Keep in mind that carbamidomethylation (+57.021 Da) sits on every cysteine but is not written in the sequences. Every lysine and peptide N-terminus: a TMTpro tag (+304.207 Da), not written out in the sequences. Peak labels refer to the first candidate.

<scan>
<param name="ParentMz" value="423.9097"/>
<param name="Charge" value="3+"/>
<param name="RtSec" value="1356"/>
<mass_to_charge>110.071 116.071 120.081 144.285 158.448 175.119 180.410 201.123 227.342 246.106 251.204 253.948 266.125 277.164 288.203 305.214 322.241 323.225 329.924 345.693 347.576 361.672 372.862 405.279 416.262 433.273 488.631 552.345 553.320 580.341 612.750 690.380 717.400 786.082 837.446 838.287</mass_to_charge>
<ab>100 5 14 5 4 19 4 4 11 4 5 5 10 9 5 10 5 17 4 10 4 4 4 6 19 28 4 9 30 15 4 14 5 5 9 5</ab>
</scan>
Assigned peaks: y1 (175.119); y2 (288.203); y3 (416.262); y4 (553.320); y4^2 (277.164); y5 (690.380); y5^2 (345.693); y6 (837.446); b1 (433.273); b2 (580.341); b3 (717.400); a1 (405.279); a2 (552.345); int. HQ (266.125); immonium H (110.071); immonium F (120.081); whole tag (305.214)
Potential peptides: {"QFHHQLR": "99%"}
Modified residues: only the fixed ones | Formula: C51[13C]7H89N17[15N]2O13 | Calculated mass: 1268.7063 Da | Error: +0.8 ppm | Bonds covered: 6 of 6 | Residues whose order the peaks leave open: none

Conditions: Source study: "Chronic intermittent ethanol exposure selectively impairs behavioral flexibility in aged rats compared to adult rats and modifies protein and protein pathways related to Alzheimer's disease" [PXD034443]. The sample was prepared from Rattus norvegicus. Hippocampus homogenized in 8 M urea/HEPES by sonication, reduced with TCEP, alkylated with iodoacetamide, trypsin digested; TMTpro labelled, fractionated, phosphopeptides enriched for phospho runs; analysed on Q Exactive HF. Experimental condition: material: hippocampus; time: aged (70 weeks old at start); tmt mix: ethanol gavage and water gavage rats; fraction: 4. Proteolytic enzyme: trypsin. Spectra were acquired on Q Exactive HF.